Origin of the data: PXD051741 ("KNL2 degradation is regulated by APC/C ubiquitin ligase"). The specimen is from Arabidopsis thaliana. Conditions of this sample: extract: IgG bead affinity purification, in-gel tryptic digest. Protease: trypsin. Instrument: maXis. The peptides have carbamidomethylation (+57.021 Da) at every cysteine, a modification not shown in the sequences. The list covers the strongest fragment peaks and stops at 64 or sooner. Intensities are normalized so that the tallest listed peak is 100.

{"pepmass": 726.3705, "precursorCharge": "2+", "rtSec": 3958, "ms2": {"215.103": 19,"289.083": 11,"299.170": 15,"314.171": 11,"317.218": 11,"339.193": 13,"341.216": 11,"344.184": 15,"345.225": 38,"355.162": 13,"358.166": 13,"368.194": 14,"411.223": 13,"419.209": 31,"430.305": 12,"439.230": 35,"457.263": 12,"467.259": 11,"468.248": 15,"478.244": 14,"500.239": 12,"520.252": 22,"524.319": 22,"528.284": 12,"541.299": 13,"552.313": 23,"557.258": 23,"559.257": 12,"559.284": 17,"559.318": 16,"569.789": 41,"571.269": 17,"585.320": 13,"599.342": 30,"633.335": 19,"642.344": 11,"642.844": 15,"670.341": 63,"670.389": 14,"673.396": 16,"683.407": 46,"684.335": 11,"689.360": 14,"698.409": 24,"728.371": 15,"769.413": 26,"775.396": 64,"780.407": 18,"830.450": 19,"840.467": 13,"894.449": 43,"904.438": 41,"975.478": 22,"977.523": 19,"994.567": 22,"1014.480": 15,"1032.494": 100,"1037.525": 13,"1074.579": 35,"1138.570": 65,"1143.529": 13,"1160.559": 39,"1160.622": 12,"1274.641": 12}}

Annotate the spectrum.
y3 +PM[Oxidation]R (419.209) | y4 +T (520.252) | y5 +L (633.335) | y6 +F (780.407) | y7 +N (894.449) | y9 +PF (1138.570) | y9++ (569.789) | b2 +DV (215.103) | b3 +V (314.171) | b4 +P (411.223) | y7-CH4SO (830.450) | y8-CH4SO (977.523) | y9-CH4SO (1074.579)

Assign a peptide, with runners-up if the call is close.
DVVPFNFLTPM[Oxidation]R
Confidence in the match: 99%

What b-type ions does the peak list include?
b2, b3 and b4.